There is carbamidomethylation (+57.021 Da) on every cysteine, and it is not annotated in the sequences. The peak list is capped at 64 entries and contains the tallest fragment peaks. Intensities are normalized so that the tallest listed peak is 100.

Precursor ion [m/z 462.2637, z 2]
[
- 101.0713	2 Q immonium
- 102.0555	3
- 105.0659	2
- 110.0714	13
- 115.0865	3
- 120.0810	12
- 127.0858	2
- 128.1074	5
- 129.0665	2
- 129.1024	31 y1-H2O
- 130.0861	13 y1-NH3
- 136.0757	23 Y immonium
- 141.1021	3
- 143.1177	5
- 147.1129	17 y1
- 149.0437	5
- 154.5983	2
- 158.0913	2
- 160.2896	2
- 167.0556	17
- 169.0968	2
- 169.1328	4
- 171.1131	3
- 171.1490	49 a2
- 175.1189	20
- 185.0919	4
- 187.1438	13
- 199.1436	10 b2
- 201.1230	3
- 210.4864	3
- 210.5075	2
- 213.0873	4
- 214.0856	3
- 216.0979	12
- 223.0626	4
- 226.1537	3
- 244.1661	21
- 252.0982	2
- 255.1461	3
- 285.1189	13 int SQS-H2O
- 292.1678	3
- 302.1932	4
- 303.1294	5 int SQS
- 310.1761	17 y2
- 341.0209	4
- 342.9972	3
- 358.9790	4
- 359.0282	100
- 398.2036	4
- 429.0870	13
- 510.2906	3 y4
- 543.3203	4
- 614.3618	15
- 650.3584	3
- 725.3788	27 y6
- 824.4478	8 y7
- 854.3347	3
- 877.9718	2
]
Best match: VVSQSLYK
Estimated confidence: 0.98
Modified residues: none
Error: +0.5 ppm
Explained intensity: 39%
Protein match: Uncharacterized protein (PHATR_46709, B5Y3J3)
Location: 470-477
Observed mass: 922.513 Da
Order taken from the database: S3-Q4, S5-L6

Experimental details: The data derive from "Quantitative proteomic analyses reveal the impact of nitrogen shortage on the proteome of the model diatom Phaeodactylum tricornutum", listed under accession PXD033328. The biological material was derived from Phaeodactylum tricornutum. Sample details: strain: Pt1 CCMP2561; material: cells; time: 7 days. Peptides were produced with trypsin as the protease. Fragmentation was carried out by HCD, with Q Exactive HF as the instrument.